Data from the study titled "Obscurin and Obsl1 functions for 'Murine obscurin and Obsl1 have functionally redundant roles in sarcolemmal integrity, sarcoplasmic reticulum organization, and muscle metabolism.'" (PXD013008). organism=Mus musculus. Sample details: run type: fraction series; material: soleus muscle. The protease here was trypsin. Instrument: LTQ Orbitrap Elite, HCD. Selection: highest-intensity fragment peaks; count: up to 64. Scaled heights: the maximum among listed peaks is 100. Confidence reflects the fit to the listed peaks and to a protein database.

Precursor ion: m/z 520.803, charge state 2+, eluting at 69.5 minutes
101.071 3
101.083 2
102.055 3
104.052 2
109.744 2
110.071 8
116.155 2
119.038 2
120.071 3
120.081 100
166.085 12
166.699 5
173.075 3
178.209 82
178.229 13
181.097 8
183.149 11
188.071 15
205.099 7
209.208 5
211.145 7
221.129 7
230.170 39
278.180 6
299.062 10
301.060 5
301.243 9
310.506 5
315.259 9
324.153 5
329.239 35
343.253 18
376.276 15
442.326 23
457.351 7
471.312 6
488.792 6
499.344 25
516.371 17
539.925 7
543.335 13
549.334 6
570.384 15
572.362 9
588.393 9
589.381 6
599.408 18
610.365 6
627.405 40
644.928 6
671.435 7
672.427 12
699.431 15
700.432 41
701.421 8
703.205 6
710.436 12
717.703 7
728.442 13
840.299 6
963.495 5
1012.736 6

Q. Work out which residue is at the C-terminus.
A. F, that is, phenylalanine.

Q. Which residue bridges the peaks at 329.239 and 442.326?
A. Difference 113.087, in line with leucine or isoleucine (L/I) (residue mass 113.084).

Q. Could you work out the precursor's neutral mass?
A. Taking the proton mass 1.00728 off the m/z and then multiplying by 2 gives 1039.591 Da.

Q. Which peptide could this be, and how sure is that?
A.
1. [+229.1629]-VLGQTFF: 0.98

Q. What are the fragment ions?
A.
| m/z | ion |
|---|---|
| 166.085 | y(1) |
| 329.239 | b(1) |
| 442.326 | b(2) |
| 499.344 | b(3) |
| 627.405 | b(4) |
| 728.442 | b(5) |
| 610.365 | b(4)-NH3 |
| 710.436 | b(5)-H2O |
| 301.243 | a(1) |
| 599.408 | a(4) |
| 101.071 | imm(Q) |
| 120.081 | imm(F) |
| 230.170 | cleaved tag |

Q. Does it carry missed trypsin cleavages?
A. The peptide contains none.